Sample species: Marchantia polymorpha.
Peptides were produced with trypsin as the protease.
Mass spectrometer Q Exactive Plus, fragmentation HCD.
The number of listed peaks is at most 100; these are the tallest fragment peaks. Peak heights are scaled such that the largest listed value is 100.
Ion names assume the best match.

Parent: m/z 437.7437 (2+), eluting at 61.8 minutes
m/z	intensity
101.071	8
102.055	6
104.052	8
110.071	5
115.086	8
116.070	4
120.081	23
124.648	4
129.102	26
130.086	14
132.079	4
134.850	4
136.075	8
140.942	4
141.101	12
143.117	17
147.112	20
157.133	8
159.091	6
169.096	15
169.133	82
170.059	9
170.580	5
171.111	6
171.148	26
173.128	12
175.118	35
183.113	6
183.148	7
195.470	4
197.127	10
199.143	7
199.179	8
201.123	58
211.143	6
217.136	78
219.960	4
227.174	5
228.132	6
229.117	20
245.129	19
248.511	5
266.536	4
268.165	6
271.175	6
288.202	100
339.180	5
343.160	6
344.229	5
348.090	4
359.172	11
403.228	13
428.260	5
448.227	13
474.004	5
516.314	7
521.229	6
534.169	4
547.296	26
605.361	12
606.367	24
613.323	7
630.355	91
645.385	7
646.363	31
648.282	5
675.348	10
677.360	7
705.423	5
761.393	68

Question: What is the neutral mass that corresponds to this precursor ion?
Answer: Mass (neutral) 873.473 Da, computed as (m/z − 1.00728) × 2.

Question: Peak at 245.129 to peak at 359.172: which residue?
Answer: Delta = 114.043; match: asparagine (N) (residue mass 114.043).

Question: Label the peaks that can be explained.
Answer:
175.118 y1
288.202 y2
403.228 y3
516.314 y4
630.355 y5
761.393 y6
245.129 b2
359.172 b3
271.175 y2-NH3
613.323 y5-NH3
217.136 a2
343.160 internal NID
104.052 immonium M

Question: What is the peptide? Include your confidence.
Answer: IMNIDIR, probability 99%

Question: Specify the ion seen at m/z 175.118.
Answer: Peak at m/z 175.118, assigned y1: the last residue (R), charge 1+.

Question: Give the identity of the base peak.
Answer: The identity of the m/z 288.202 peak is y2: the last 2 residues (IR), charge 1+.

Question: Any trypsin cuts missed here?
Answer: Missed sites: 0.